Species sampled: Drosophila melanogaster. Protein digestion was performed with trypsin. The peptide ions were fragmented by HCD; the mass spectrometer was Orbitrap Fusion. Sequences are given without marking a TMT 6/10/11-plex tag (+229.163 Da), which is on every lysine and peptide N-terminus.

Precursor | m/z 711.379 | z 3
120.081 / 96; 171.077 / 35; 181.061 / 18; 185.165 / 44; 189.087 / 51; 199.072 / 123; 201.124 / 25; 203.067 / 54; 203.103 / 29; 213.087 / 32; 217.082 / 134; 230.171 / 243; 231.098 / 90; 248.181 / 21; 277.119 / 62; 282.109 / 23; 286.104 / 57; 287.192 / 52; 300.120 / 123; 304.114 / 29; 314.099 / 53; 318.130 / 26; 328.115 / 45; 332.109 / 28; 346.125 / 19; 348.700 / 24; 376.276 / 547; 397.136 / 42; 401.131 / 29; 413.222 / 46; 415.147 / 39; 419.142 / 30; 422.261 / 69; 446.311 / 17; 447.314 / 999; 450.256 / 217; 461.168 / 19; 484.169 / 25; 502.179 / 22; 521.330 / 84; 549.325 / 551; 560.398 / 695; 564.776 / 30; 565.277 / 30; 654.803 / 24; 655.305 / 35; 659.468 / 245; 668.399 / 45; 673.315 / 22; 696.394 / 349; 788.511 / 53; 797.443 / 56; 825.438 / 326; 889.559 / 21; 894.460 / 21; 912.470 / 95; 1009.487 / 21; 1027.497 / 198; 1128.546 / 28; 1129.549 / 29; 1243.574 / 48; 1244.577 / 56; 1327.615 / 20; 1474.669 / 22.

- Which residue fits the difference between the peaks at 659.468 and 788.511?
  The separation is 129.043, consistent with glutamate (E) at residue mass 129.043.

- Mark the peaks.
  376.276 y1, 447.314 y2, 560.398 y3, 659.468 y4, 788.511 y5, 889.559 y6, 287.192 b1, 450.256 b2, 549.325 b3, 696.394 b4, 825.438 b5, 912.470 b6, 1027.497 b7, 1128.546 b8, 1243.574 b9, 894.460 b6-H2O, 1009.487 b7-H2O, 422.261 a2, 521.330 a3, 668.399 a4, 797.443 a5, 189.087 internal-ES-CO, 199.072 internal-ES-H2O, 203.067 internal-SD, 203.103 internal-TE-CO, 213.087 internal-TE-H2O, 217.082 internal-ES, 231.098 internal-TE, 277.119 internal-FE, 286.104 internal-SDT-H2O, 300.120 internal-TDT-H2O, 304.114 internal-SDT, 314.099 internal-ESD-H2O, 318.130 internal-TDT, 328.115 internal-DTE-H2O, 332.109 internal-ESD, 346.125 internal-DTE, 419.142 internal-SDTD, 120.081 immonium F, 230.171 tag ion, 1129.549 b8 M+1, 1244.577 b9 M+1

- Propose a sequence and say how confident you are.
  GYVFESDTDTEVIAK
Probability: 0.99